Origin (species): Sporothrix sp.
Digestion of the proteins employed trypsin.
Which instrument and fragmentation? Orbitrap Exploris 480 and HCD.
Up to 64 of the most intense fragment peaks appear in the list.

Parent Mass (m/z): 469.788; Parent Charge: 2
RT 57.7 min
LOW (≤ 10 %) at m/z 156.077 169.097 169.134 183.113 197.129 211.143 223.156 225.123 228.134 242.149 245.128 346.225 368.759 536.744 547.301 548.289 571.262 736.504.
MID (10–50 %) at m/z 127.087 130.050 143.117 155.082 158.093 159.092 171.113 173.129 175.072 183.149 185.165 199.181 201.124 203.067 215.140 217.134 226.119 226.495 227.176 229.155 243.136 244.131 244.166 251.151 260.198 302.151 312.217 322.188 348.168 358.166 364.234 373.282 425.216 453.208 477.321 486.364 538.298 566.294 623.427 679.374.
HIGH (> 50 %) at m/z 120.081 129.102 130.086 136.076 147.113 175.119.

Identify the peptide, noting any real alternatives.
DSLHLLLK 99%

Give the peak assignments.
129.102: y1-H2O+ | 130.086: y1-NH3+ | 147.113: y1+ | 175.072: a2+ | 203.067: b2+ | 260.198: y2+ | 312.217: y5++ | 364.234: internal-LHL | 368.759: y6++ | 373.282: y3+ | 425.216: a4+ | 453.208: b4+ | 477.321: internal-LHLL | 486.364: y4+ | 538.298: a5+ | 548.289: b5-H2O+ | 566.294: b5+ | 623.427: y5+ | 679.374: b6+ | 736.504: y6+

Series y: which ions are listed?
y1, y2, y3, y4, y5 and y6.

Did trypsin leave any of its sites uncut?
No missed cleavages.

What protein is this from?
Coatomer subunit zeta (RET3, A0ABP0BGP7, Sporothrix eucalyptigena), residues 110 to 117; the same sequence is also encoded elsewhere (other genes: 1).

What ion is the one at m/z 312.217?
m/z 312.217 is y5++: the last 5 residues (HLLLK), charge 2+.